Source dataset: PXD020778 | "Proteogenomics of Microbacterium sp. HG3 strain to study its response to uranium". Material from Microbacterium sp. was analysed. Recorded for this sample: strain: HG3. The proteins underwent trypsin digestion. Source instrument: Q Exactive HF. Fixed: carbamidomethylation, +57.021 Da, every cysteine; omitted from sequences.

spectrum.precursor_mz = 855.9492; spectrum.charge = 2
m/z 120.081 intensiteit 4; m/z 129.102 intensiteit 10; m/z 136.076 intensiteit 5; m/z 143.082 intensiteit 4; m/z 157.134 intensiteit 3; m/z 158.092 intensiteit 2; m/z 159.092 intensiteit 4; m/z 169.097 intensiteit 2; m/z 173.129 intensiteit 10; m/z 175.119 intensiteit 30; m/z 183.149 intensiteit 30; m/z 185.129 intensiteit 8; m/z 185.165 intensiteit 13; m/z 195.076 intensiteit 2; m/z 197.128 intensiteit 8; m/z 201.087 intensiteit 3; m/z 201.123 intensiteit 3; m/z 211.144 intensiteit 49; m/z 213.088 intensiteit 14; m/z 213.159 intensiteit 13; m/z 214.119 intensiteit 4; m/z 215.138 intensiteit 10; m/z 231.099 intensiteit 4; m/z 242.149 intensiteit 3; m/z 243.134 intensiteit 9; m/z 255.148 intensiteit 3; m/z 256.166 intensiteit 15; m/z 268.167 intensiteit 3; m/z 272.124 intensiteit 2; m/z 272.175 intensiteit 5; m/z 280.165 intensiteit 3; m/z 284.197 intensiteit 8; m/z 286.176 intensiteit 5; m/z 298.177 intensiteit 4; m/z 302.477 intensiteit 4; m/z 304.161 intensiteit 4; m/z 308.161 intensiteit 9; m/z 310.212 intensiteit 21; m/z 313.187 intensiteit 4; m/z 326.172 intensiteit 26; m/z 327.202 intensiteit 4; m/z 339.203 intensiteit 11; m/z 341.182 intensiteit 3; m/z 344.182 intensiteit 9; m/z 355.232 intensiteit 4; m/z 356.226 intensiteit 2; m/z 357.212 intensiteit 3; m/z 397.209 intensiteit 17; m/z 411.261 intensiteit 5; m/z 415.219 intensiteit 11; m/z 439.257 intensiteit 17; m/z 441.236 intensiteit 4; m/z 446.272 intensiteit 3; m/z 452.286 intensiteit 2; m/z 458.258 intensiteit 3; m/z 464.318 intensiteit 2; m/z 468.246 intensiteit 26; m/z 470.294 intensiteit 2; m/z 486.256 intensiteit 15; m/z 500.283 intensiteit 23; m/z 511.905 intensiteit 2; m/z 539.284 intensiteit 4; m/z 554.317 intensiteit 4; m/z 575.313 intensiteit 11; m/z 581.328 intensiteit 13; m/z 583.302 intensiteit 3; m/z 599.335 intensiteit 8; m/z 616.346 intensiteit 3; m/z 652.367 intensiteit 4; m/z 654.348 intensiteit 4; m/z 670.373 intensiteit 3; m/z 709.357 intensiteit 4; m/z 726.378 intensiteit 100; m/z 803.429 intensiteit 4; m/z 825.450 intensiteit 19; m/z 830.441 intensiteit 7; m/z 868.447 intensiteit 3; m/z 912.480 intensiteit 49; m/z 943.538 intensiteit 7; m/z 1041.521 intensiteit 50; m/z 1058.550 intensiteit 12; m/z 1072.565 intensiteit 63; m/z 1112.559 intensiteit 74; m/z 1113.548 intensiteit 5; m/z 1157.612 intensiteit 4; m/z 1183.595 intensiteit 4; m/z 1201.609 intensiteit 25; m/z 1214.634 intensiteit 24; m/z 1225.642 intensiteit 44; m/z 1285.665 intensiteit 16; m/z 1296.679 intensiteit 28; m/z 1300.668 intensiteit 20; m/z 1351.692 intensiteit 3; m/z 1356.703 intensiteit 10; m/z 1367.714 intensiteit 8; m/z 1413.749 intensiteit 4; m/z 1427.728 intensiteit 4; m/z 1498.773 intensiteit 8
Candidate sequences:
1) ETLAALAESVPEPVER 99%
Mods: none
Formula: C74H123N19O27
Error: +0.2 ppm
Explained intensity: 55%
Backbone bonds with an ion: 12 of 15
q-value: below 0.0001
Measured neutral mass: 1709.884 Da
Order not fixed by the main ion series: E1-T2, P11-E12, P13-V14
Ions assigned:
| m/z | ion |
|---|---|
| 175.119 | y1 |
| 304.161 | y2 |
| 500.283 | y4 |
| 726.378 | y6 |
| 825.450 | y7 |
| 912.480 | y8 |
| 1041.521 | y9 |
| 1112.559 | y10 |
| 1225.642 | y11 |
| 1296.679 | y12 |
| 1367.714 | y13 |
| 231.099 | b2 |
| 344.182 | b3 |
| 415.219 | b4 |
| 486.256 | b5 |
| 599.335 | b6 |
| 670.373 | b7 |
| 158.092 | y1-NH3 |
| 709.357 | y6-NH3 |
| 213.088 | b2-H2O |
| 326.172 | b3-H2O |
| 397.209 | b4-H2O |
| 468.246 | b5-H2O |
| 581.328 | b6-H2O |
| 652.367 | b7-H2O |
| 868.447 | b9-H2O |
| 458.258 | a5 |
| 143.082 | internal AA |
| 157.134 | internal LA-CO |
| 185.129 | internal LA |
| 197.128 | internal VP |
| 201.087 | internal AE |
| 215.138 | internal TL |
| 256.166 | internal LAA |
| 268.167 | internal TLA-H2O |
| 286.176 | internal TLA |
| 327.202 | internal AALA |
| 357.212 | internal TLAA |
Probably co-isolated: SIPLVEPTALDEGTLR [z=2] - b2 201.123, b3 298.177, b4 411.261, y4 446.272, y5 575.313, y7 803.429, y10 1072.565, y11 1201.609, y12 1300.668, y13 1413.749